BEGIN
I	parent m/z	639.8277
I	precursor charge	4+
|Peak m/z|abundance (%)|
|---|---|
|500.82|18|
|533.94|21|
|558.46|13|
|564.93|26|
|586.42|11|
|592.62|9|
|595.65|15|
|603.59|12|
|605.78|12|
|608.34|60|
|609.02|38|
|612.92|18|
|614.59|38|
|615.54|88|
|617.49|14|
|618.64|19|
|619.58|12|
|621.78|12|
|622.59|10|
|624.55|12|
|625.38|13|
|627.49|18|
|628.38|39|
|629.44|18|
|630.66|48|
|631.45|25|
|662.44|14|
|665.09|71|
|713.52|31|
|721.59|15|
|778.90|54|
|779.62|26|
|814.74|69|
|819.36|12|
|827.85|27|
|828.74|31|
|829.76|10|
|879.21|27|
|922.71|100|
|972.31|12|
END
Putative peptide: VAKDTVVSEADLLSFYEEEKQR
Match confidence: 0.90
Formula: C112H178N28O40 | Backbone bonds with an ion: 9 of 21 | Observed mass: 2555.282 Da
Fragment annotation: b10^2 at 500.82, b11^2 at 558.46, y8^2 at 564.93, y14^3 or a6 at 586.42, y9^2 at 608.34, b12^2 or b6 at 614.59, y10^2 at 665.09, b7 at 713.52, y11^2 at 721.59, y12^2 at 778.90, y13^2 at 814.74, y14^2 at 879.21, y15^2 at 922.71, y16^2 at 972.31

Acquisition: Species in the dataset: Bathymodiolus thermophilus and Bathymodiolus azoricus. Experimental condition: material: gill tissue. Proteolysis: trypsin. Fragment masses are of low resolution, good to about 0.5 m/z.